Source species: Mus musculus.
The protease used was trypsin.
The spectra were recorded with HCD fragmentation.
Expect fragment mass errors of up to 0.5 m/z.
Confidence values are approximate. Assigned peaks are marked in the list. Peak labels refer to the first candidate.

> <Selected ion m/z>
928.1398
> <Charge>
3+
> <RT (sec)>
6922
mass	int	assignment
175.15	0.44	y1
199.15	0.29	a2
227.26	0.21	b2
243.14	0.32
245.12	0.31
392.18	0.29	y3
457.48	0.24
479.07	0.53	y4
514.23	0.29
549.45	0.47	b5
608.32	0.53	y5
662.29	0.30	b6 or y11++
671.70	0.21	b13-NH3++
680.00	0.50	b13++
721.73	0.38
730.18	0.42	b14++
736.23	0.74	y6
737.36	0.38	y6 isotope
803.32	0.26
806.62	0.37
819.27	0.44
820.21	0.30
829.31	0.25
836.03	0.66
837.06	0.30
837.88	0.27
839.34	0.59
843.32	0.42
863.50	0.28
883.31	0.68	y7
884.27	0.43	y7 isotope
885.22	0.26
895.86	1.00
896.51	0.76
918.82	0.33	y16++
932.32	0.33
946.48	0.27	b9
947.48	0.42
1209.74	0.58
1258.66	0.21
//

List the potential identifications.
LIGQHLNGLGLNQTVDLLM[+15.9949]QESGC[+57.0215]R [99%]

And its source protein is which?
WD repeat-containing protein 26 (Wdr26, Q8C6G8), residues 110 to 134.

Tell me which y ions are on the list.
y1, y3, y4, y5, y6, y7 and y16.